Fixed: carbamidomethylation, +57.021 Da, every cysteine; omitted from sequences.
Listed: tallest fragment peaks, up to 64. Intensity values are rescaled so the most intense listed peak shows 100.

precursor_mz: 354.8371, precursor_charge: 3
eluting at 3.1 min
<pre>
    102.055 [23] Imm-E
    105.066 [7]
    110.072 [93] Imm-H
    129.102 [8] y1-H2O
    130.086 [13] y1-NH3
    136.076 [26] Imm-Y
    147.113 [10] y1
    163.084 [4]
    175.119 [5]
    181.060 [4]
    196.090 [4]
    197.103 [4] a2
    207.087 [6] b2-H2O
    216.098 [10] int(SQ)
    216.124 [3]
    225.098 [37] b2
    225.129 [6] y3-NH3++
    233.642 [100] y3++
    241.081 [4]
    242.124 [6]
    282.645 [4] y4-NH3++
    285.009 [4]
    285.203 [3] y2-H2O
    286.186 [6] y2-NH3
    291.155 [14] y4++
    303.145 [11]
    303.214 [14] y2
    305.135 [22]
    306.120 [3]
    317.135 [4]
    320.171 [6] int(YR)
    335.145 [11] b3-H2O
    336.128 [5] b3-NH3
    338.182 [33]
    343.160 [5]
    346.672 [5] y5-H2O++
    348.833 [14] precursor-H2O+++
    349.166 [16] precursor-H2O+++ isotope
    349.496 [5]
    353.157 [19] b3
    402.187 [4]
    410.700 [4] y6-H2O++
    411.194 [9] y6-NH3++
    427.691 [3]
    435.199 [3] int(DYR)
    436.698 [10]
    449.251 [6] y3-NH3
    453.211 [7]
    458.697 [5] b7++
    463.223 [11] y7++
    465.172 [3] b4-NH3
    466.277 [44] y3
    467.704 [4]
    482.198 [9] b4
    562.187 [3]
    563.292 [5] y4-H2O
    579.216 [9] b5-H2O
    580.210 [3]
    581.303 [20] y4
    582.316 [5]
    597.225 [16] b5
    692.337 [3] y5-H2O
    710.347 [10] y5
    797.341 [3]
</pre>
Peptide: HSQEDYRK
Probability: 70%
Also possible: HSQQ(deam)DYRK, 20%
The evidence is split between these peptides.

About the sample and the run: The origin of the sample is Homo sapiens. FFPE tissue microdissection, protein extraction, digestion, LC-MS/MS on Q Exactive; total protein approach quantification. Conditions of this sample: material: colorectal tissue, microdissected cells (FFPE); clinical group: adenoma. The peptides come from proteins digested with trypsin. The experiment used HCD for fragmentation.